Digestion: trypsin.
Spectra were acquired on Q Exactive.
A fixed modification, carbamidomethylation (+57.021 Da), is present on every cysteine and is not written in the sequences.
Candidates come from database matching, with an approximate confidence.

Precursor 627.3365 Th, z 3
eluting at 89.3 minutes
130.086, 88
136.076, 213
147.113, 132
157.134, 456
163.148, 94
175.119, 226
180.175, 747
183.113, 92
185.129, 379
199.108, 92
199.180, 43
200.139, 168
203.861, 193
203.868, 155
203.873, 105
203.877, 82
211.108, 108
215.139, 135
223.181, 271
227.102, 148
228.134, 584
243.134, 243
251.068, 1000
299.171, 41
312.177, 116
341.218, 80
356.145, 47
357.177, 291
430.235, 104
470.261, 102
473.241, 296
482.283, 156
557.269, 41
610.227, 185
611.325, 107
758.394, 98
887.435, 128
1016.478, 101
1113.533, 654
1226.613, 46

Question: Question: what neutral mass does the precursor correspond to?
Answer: The neutral mass is 1878.988 Da, from (m/z − 1.00728) × 3.

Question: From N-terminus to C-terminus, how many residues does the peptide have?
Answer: 16 amino acid residues.

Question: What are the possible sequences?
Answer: ALINLEIPEEFEGIHR (confidence 99%)

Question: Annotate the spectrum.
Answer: y9 at 1113.533, a2 at 157.134, b2 at 185.129, int NLE at 357.177, y1 at 175.119, y4 at 482.283, y7 at 887.435, y2 at 312.177, y5 at 611.325, int INLE at 470.261, y8 at 1016.478, y6 at 758.394, int LIN at 341.218, int PEE at 356.145, y10 at 1226.613, y9++ at 557.269